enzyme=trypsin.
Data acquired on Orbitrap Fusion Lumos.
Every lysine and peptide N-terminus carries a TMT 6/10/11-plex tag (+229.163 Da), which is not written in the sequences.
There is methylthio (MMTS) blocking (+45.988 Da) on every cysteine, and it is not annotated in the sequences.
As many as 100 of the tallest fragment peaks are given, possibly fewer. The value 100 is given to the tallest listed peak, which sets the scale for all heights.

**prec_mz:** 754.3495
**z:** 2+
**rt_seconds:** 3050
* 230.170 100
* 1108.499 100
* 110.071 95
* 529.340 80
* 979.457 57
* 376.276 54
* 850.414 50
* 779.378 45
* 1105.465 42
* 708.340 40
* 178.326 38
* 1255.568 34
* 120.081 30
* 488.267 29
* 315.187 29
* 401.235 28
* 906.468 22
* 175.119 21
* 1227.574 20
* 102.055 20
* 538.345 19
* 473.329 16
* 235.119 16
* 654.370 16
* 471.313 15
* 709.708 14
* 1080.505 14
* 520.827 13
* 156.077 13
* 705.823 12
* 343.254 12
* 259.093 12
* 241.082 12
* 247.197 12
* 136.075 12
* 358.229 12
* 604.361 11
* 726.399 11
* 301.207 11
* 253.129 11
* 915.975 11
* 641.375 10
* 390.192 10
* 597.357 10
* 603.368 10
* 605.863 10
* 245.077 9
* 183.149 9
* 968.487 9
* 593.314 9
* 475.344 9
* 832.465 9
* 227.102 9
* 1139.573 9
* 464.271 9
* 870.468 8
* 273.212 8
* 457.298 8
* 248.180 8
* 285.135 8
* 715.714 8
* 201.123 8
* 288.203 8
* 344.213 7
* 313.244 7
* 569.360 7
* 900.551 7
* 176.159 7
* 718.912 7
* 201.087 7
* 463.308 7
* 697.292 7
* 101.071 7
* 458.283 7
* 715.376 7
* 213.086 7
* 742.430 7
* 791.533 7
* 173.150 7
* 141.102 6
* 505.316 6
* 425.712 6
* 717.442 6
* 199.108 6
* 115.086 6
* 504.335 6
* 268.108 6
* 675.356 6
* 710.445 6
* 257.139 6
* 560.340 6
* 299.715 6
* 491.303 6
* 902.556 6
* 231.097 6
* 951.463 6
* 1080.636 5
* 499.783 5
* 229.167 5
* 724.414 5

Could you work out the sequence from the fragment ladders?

The neutral mass of the precursor (m/z 754.3495, 2+) is 1506.684 Da.

From a start of one proton (1.007), the b ions read from the N-terminal end:
b1 301.207: +300.200 = A with the terminal +229.16
b2 464.271: +163.064 = Y
b3 593.314: +129.043 = E
b4 708.340: +115.026 = D
b5 779.378: +71.038 = A
b6 850.414: +71.036 = A
b7 979.457: +129.043 = E
b8 1108.499: +129.042 = E
b9 1255.568: +147.069 = F
Between the last b ion and the whole peptide (MH+ - H2O): 234.11 = a gap consistent with A + Y, or F + S, or H + P

Result: AYEDAAEEF(234.11 Da), incomplete where a mass is shown.

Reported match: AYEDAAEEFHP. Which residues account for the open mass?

Gap 234.11 -> HP (234.112)
Total: 1506.683 Da calculated, 1506.684 Da from the precursor.

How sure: confident
What each peak is: 102.055 = E immonium, 110.071 = H immonium, 120.081 = F immonium, 136.075 = Y immonium, 230.170 = tag ion, 235.119 = y2-H2O, 253.129 = y2, 273.212 = a1, 301.207 = b1, 464.271 = b2, 593.314 = b3, 708.340 = b4, 779.378 = b5, 850.414 = b6, 951.463 = a7, 979.457 = b7, 1080.505 = a8, 1108.499 = b8, 1227.574 = a9, 1255.568 = b9